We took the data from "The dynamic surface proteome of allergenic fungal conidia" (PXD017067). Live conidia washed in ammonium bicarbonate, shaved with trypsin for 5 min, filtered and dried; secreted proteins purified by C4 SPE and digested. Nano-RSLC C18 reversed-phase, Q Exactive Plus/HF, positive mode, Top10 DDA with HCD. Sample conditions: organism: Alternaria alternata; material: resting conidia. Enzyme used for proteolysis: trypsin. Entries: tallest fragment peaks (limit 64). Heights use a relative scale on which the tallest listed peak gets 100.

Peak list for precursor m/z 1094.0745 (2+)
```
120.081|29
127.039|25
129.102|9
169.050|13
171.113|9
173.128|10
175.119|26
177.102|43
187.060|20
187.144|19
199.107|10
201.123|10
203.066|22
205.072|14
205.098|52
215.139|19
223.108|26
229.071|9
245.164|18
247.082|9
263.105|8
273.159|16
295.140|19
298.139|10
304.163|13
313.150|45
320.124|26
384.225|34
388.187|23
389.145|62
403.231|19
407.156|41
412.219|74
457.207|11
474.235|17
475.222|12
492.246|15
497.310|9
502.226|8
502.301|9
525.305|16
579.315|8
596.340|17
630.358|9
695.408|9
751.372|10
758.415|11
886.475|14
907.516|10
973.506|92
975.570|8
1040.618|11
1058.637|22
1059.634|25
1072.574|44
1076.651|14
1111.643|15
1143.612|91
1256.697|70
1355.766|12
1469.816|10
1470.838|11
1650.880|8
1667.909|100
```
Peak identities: 175.12: y1 +R; 304.16: y2 +E; 403.23: y3 +V; 502.30: y4 +V; 630.36: y5 +Q; 758.42: y6 +Q; 886.48: y7 +Q; 973.51: y8 +S; 1072.57: y9 +V; 1143.61: y10 +A; 1256.70: y11 +I; 1355.77: y12 +V; 1469.82: y13 +N; 1667.91: y15 +PT; 205.10: b2 +GF; 320.12: b3 +D; 407.16: b4 +S; 1650.88: y15-NH3; 389.15: b4-H2O; 502.23: b5-H2O; 177.10: a2; 171.11: internal-AV; 173.13: internal-SI-CO; 199.11: internal-PT; 201.12: internal-SI; 203.07: internal-DS; 263.11: internal-FD; 295.14: internal-PTN-H2O; 313.15: internal-PTN; 412.22: internal-PTNV; 525.31: internal-PTNVI; 596.34: internal-PTNVIA; 120.08: imm. F
Assignment: GFDSIPTNVIAVSQQQVVER
Confidence in the match: 99%
PTMs: none
Calculated mass: 2186.1331 Da
Share of listed intensity explained: 69%
Backbone bonds with an ion: 17 of 19
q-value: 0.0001
From protein: Ribosomal protein S17e (AA0117_g1326, A0A177DY93)
Measured neutral mass: 2186.134 Da
Order taken from the database: G1-F2, P6-T7